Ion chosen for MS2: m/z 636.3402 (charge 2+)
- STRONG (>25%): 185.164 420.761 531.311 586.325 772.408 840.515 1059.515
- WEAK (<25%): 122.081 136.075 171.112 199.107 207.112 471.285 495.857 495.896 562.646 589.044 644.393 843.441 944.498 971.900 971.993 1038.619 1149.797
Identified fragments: 586.325 y5 | 772.408 y6 +W | 843.441 y7 +A | 944.498 y8 +T | 1059.515 y9 +D | 185.164 a2
Candidate: VLDTAWSLNPR (prob. 99%)
Modifications: none; Theoretical neutral mass: 1270.6670 Da; Cleavages seen: 5 of 10; Protein: WD40 domain-containing protein (SS50377_18506, V6LNA6); Position in protein: 588-598; Species: Spironucleus salmonicida; Measured neutral mass: 1270.666 Da
Probable second peptide in the scan: AYPTPVLPLSSK (2+), giving 531.311 y5 | 644.393 y6 | 840.515 y8 | 1038.619 y10

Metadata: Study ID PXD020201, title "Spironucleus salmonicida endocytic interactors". The material is from Spironucleus salmonicida. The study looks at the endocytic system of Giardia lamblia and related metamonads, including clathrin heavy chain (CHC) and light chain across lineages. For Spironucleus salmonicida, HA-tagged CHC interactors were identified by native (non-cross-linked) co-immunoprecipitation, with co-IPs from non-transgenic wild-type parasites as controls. Conditions of this sample: extract: native anti-HA co-immunoprecipitation eluate. The sample was digested using trypsin. The mass spectrometer used for acquisition was Orbitrap Fusion Lumos.